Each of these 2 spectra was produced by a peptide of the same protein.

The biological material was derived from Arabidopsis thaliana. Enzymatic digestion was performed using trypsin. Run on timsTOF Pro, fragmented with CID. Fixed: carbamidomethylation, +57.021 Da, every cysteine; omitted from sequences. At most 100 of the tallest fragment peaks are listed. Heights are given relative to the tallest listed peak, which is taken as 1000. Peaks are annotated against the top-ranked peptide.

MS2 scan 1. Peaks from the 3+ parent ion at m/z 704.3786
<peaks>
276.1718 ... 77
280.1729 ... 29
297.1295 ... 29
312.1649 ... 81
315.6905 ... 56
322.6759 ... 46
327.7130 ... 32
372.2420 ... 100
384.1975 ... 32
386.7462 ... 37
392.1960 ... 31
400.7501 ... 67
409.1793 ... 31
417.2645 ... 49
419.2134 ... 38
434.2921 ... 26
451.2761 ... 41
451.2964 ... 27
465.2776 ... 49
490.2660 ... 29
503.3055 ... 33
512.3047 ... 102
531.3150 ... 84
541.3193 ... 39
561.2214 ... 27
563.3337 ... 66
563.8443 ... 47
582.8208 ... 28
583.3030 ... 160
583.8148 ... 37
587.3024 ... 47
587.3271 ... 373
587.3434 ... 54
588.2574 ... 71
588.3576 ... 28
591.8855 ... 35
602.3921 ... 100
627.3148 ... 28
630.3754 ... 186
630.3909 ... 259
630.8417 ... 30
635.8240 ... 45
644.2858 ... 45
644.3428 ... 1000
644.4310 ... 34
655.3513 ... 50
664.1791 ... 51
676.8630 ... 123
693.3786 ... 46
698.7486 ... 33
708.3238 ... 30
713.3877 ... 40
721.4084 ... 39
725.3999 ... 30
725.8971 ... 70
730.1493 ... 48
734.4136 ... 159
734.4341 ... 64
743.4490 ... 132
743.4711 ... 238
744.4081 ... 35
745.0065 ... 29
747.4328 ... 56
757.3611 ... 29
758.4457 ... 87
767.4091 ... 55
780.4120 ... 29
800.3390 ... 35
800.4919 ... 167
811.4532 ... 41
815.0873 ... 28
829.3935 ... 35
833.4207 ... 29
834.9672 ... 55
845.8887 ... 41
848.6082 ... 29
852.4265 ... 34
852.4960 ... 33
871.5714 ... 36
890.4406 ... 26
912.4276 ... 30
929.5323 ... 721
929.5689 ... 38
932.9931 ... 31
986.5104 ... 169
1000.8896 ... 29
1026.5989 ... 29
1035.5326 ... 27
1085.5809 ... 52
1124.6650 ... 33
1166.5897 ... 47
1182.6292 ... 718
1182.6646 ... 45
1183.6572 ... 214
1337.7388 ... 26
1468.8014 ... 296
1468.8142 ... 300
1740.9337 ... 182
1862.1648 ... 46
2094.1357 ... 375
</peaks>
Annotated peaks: 644.3428 is y6; 929.5323 is b8; 1182.6292 is y11; 587.3271 is y5; 630.3754 is b5; 986.5104 is y9; 800.4919 is b7; 583.3030 is y11-NH3^2+; 734.4136 is b13^2+; 743.4490 is b6; 372.2420 is b6^2+; 531.3150 is b4; 276.1718 is y2; 725.8971 is b13-NH3^2+; 400.7501 is b7^2+; 563.3337 is b10^2+; 315.6905 is b5^2+; 1085.5809 is y10; 465.2776 is b8^2+; 417.2645 is b3; 322.6759 is y6^2+; 811.4532 is b15^2+; 725.3999 is b13-H2O^2+; 1026.5989 is b9; 490.2660 is y4; 582.8208 is y11-H2O^2+; 627.3148 is y6-NH3
Best candidate: RIFNVLGEPVDNLGPVDTR
Confidence: firm, 99%

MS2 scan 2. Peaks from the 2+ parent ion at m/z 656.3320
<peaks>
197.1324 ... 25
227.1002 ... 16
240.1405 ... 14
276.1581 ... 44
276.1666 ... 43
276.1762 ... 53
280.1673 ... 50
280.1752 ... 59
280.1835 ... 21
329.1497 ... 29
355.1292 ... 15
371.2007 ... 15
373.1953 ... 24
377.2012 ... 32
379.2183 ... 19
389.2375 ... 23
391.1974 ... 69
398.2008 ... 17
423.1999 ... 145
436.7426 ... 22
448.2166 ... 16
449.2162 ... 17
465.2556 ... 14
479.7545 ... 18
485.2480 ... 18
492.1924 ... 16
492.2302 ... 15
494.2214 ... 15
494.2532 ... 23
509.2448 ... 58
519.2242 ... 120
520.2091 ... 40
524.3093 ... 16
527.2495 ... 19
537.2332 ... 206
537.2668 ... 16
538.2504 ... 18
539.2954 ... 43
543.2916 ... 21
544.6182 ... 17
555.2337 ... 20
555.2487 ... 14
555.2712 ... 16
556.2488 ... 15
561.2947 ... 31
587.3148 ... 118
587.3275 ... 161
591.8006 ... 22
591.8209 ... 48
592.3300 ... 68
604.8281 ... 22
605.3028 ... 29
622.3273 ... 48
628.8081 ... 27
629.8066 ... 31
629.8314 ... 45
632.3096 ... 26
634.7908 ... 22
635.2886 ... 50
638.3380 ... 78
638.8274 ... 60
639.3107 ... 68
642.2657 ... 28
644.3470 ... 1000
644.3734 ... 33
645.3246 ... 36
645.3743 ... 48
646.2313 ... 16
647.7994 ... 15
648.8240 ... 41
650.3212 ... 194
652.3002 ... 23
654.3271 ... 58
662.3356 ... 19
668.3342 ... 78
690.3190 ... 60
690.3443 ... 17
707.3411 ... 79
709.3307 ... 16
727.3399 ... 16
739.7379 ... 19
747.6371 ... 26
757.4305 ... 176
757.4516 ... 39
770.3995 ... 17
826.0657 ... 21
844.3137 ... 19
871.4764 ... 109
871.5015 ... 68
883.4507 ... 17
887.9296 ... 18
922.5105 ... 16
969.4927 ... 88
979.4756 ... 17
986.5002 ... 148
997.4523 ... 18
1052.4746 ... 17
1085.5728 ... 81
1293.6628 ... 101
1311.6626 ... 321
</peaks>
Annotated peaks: 644.3470 is y6; 1311.6626 is precursor; 537.2332 is b5-H2O; 650.3212 is b6-H2O; 757.4305 is y7; 986.5002 is y9; 423.1999 is b4-H2O; 587.3148 is y5; 871.4764 is y8; 969.4927 is y9-NH3; 1085.5728 is y10; 707.3411 is b7-H2O; 668.3342 is b6; 391.1974 is y3; 276.1666 is y2; 329.1497 is VDN internal; 197.1324 is PV internal; 591.8006 is y11^2+; 543.2916 is y10^2+; 555.2337 is b5; 379.2183 is y7^2+; 527.2495 is a5; 485.2480 is y9-NH3^2+; 227.1002 is b2
Best candidate: EPVDNLGPVDTR
Confidence: firm, 99%

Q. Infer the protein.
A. ATP synthase subunit beta, chloroplastic (atpB, P19366).

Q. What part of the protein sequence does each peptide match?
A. RIFNVLGEPVDNLGPVDTR (109-127), EPVDNLGPVDTR (116-127).

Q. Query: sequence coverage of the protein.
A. The protein has 498 residues and they cover 19 of them (4%).